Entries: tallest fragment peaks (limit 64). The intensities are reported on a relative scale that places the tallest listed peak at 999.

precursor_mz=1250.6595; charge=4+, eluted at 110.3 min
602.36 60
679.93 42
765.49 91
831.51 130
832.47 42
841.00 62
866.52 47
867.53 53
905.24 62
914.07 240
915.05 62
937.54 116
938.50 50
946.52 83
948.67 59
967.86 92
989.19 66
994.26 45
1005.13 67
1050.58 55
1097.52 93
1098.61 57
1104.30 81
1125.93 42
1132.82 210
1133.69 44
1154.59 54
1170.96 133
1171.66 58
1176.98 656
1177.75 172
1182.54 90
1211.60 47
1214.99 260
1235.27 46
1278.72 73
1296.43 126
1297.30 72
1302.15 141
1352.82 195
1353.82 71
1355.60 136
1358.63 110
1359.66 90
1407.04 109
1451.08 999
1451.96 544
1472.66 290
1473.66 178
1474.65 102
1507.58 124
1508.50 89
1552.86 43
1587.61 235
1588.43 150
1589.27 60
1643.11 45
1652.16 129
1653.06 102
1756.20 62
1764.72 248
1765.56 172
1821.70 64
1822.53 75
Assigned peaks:
b3: 602.36
b4: 765.49
y7: 831.51
y7 isotope: 832.47
b5: 866.52
y12++: 867.53
b14++: 914.07
b6: 937.54
b6 isotope: 938.50
y8: 946.52
y23+++: 967.86
y14++: 989.19
b7: 1097.52
b7 isotope: 1098.61
y16++: 1104.30
y17++: 1132.82
b8: 1154.59
y28+++: 1176.98
b9: 1211.60
y29+++: 1214.99
y20++: 1296.43
y21++: 1352.82
b10: 1358.63
b10 isotope: 1359.66
y23++: 1451.08
b11: 1472.66
b11 isotope: 1473.66
y24++: 1507.58
b12-NH3: 1552.86
y25++: 1587.61
y26++: 1652.16
y28++: 1764.72
y29++: 1821.70
Assignment: [TMTpro]-LALYTAC[Carbamidomethyl]GGM[Oxidation]NPQEC[Carbamidomethyl]LPVILDVGTENEELLK[TMTpro]DPLYIGLR, secure
Modified residues: a TMTpro tag on the N-terminus, carbamidomethylation on C7, oxidation on M10, carbamidomethylation on C15 and a TMTpro tag on K31
Precursor error: +0.9 ppm
Share of listed intensity explained: 64%
Cleavages seen: 21 of 38
Protein: NADP-dependent malic enzyme (ME1, P48163)
Taxon: Homo sapiens
Measured neutral mass: 4998.609 Da
Order not shown by the fragments: L1-L3, P12-Q13, P17-V18, L20-V22, T24-E25, N26-E27, E28-K31, P33-R39

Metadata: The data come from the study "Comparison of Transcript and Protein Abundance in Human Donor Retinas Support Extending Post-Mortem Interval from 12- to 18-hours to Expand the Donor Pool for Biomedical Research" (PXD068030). The material is from Homo sapiens. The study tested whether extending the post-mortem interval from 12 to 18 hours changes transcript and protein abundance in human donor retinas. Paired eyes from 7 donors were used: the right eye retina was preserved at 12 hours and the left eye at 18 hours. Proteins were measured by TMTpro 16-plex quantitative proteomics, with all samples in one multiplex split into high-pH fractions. Recorded for this sample: material: retina (macular punch inferior to fovea); mixed in multiplex: post-mortem interval 12 h and 18 h, 7 donors; fraction: high pH fraction 30% acetonitrile. The enzyme used for digestion was trypsin. The instrument was Orbitrap Eclipse, and the fragmentation method was CID. MS2 resolution: low (0.5 m/z tolerance).